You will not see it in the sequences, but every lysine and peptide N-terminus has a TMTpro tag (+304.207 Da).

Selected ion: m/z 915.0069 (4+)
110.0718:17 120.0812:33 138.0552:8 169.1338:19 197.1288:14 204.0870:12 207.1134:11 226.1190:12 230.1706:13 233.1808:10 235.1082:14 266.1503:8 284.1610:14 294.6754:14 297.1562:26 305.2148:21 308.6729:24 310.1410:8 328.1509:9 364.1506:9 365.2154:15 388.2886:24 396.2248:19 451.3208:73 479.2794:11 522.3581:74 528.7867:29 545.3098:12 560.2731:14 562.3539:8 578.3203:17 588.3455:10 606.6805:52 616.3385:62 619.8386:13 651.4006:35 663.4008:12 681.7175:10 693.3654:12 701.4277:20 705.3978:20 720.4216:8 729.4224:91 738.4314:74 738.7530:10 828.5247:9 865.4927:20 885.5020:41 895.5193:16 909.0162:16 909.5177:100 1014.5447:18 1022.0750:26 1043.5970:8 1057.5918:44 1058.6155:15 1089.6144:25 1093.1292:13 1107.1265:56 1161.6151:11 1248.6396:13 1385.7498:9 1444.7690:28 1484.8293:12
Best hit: SSHLPTEVTEKPQAVPVSFEFSEAK (99%)
PTMs: only the fixed ones
Elemental formula: C147[13C]21H265N33[15N]6O50
Monoisotopic mass: 3655.9919 Da
Error: +1.8 ppm
Cleavages seen: 18 of 24
Protein match: Microtubule-associated protein 1B (Map1b, P14873)
Taxon: Mus musculus
Matched peaks: 110.0718 (immonium H); 120.0812 (immonium F); 169.1338 (int(VP-CO)); 197.1288 (int(VP)); 207.1134 (int(SF-CO)); 226.1190 (int(PQ)); 235.1082 (int(SF)); 266.1503 (int(PVS-H2O)); 284.1610 (int(PVS)); 297.1562 (int(PQA)); 305.2148 (intact tag); 308.6729 (b3^2); 310.1410 (int(PTE-H2O)); 328.1509 (int(PTE)); 364.1506 (int(SFE)); 365.2154 (b4^2); 396.2248 (int(PQAV)); 451.3208 (y1); 479.2794 (b2); 522.3581 (y2); 528.7867 (b7^2); 560.2731 (int(PVSFE)); 562.3539 (int(EK)); 578.3203 (b8^2); 588.3455 (a3); 606.6805 (b11^3); 616.3385 (b3); 619.8386 (b9-H2O^2); 651.4006 (y3); 663.4008 (int(TEK)); 681.7175 (b13^3); 693.3654 (b10^2); 701.4277 (a4); 705.3978 (b14^3); 720.4216 (y4-H2O); 729.4224 (b4); 738.4314 (y4); 885.5020 (y5); 909.5177 (b11^2); 1014.5447 (y6); 1022.0750 (b13^2); 1057.5918 (b14^2); 1107.1265 (b15^2); 1161.6151 (y7); 1248.6396 (y8); 1444.7690 (y10)

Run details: The specimen is from Mus musculus. Conditions of this sample: material: whole brain. enzyme=trypsin. Spectra were acquired by HCD fragmentation; the instrument was Q Exactive HF-X.